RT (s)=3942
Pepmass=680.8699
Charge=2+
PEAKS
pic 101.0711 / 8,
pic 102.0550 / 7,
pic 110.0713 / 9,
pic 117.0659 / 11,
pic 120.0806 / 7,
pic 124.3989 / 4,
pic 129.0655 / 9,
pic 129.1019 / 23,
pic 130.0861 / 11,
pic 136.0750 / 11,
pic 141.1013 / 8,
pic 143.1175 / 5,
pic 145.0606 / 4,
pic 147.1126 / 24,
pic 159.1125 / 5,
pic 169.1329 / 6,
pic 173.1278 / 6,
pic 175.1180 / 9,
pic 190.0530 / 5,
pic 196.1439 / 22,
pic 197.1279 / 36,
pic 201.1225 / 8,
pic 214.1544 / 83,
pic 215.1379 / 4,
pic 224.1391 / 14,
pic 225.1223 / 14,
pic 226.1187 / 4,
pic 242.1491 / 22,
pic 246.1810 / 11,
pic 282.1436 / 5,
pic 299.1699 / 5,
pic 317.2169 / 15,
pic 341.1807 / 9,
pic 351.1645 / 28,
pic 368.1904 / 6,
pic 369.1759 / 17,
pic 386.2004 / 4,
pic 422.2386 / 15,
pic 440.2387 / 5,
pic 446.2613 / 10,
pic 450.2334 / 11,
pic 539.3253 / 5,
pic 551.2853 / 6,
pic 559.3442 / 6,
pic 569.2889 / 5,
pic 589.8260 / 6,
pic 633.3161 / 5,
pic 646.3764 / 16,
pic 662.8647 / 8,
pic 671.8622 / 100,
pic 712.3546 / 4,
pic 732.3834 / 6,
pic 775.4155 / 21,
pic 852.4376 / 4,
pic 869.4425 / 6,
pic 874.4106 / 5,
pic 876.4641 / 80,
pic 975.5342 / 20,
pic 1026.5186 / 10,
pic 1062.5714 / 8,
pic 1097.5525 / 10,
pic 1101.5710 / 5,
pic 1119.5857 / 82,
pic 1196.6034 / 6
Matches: {"QIGSVTESIEAVK": "firm"}
PTMs: none
Chemical formula: C58H101N15O22
Theoretical neutral mass: 1359.7246 Da
Precursor error: +0.5 ppm
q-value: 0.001
From protein: phosphopyruvate hydratase (AXG93_1783s1050, A0A176VF03)
Residues: 535-547
Precursor neutral mass: 1359.725 Da
Order not shown by the fragments: Q1-I2
Peak identities:
101.0711 → a1
102.0550 → imm. E
117.0659 → int. GS-28
129.1019 → y1-18
130.0861 → y1-17
145.0606 → int. GS
147.1126 → y1
173.1278 → int. VT-28
201.1225 → int. VT
214.1544 → a2
224.1391 → b2-18
225.1223 → b2-17
242.1491 → b2
246.1810 → y2
282.1436 → b3-17
299.1699 → b3
317.2169 → y3
368.1904 → b4-18
369.1759 → b4-17
386.2004 → b4
446.2613 → y4
559.3442 → y5
569.2889 → b6-17
646.3764 → y6
671.8622 → p-18(2+)
775.4155 → y7
876.4641 → y8
975.5342 → y9
1062.5714 → y10
1097.5525 → b11-18
1101.5710 → y11-18
1119.5857 → y11
1196.6034 → b12-18

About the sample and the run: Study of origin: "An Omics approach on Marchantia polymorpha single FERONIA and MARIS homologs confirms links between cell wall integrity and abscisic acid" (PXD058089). The specimen is from Marchantia polymorpha. Conditions of this sample: run type: fraction series; material: thallus with rhizoids; pooled conditions: Tak-1, Tak-2, Mpfer-1, Mpmri-1; extract: strong cation exchange fractionation; fraction: SCX fraction 6. Proteolytic enzyme: trypsin. These are HCD spectra acquired on Q Exactive Plus.